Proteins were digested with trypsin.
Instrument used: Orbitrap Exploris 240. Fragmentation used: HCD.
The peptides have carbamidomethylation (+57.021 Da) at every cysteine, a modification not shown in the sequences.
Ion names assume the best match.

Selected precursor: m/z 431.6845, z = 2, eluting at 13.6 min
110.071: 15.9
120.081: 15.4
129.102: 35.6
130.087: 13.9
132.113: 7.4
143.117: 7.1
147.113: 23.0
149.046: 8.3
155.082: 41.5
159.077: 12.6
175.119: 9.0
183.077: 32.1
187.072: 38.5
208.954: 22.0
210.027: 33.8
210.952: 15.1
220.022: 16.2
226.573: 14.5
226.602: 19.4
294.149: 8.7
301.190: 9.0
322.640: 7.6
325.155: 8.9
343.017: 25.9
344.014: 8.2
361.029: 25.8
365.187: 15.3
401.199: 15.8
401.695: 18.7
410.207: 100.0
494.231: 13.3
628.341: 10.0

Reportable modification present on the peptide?
Yes, the peptide bears cyclisation to pyroglutamate on the N-terminus and oxidation on M7.

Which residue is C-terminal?
Lysine, K.

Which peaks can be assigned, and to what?
129.10 -> y1-H2O, 130.09 -> y1-NH3, 147.11 -> y1, 155.08 -> a2, 183.08 -> b2, 294.15 -> y2, 301.19 -> y3-CH4SO, 365.19 -> y3, 494.23 -> y4

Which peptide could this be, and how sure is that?
(pyro)-QAGEEAM(ox)K
Conf.: 99%

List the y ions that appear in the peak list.
y1, y2, y3 and y4.

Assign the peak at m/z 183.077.
The annotation at m/z 183.077 is b2, which stands for the first 2 residues (QA), charge 1+.

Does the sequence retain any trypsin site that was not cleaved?
None.

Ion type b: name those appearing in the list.
b2.